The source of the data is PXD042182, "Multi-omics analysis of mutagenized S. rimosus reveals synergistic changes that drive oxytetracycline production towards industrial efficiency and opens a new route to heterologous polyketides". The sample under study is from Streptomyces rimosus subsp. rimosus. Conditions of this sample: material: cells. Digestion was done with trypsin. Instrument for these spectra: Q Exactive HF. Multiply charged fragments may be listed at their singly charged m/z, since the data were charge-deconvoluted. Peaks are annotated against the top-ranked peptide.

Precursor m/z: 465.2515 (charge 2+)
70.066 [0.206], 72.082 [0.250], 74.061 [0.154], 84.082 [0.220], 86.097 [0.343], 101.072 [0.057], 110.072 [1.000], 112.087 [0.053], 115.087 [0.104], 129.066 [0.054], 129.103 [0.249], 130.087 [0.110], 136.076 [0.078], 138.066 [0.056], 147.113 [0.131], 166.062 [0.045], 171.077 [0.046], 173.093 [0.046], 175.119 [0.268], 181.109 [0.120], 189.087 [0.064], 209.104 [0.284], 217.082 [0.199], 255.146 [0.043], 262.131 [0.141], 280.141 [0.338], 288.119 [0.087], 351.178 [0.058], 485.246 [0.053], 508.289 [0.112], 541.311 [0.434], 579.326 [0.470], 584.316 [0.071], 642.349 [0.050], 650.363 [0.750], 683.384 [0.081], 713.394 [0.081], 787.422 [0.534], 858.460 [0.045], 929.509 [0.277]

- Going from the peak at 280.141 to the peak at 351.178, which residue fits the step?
  Gap: 71.037 | Match: alanine (A) | Residue mass: 71.037

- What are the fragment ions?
  175.119 y1 +R, 508.289 y4 +GYL, 579.326 y5 +A, 650.363 y6 +A, 787.422 y7 +H, 858.460 y8 +A, 280.141 b3 +AAH, 351.178 b4 +A, 262.131 b3-H2O, 115.087 a2, 101.072 internal AG-CO, 129.066 internal AG, 181.109 internal AH-CO, 209.104 internal AH, 86.097 Imm-L/I, 110.072 Imm-H, 112.087 Imm-R-NH3, 136.076 Imm-Y

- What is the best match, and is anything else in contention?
  AAHAAGYLR, almost certain, 99%

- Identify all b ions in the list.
  b3 and b4.